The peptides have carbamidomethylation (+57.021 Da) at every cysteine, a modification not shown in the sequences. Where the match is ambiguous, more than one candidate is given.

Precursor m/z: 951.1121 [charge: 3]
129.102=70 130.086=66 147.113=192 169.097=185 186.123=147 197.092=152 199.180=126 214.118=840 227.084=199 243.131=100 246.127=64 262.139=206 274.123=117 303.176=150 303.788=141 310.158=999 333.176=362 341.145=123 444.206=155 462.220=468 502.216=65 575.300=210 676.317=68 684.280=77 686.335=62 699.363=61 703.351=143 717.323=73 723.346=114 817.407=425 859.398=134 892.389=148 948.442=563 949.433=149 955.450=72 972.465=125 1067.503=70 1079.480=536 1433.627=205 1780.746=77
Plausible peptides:
1) VNVGDTLCIVEAM[Oxidation]K[Biotin]MMNQIEADK	highly likely
Theoretical neutral mass: 2850.3094 Da
Error: +1.8 ppm
Share of listed intensity explained: 67%
Precursor neutral mass: 2850.314 Da
Order not fixed by the main ion series: V1-N2, V3-L7, E11-M13
Annotation: 214.12 b2; 948.44 y8; 1079.48 y9; 462.22 y4; 817.41 y7; 333.18 y3; 575.30 y5; 262.14 y2; 147.11 y1; 444.21 y4-H2O; 197.09 b2-NH3; 186.12 a2; 703.35 y6; 859.40 b8; 972.47 b9; 274.12 LC internal; 243.13 IE internal; 1780.75 y13; 717.32 y10^2; 955.45 b9-NH3; 129.10 y1-H2O; 130.09 y1-NH3; 502.22 M[Oxidation]K[Biotin] internal; 246.13 LC-CO internal; 686.34 y6-NH3; 699.36 b7

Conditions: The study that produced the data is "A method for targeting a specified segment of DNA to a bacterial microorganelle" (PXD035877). The analysed material came from Escherichia coli. The sample: strain: JW0336 (Keio collection, lacI deletion); material: affinity-purified Pdu microcompartments; treatment: L-arabinose induction; dose: 0.4% L-arabinose; time: 1 h induction; medium: M9 minimal medium with 0.2% glucose; extract: SDS-PAGE gel band tryptic digest; method: nanoLC C18, solariX XR FT-ICR, HCD MS/MS. Cleavage enzyme: trypsin. Fragmentation used: HCD.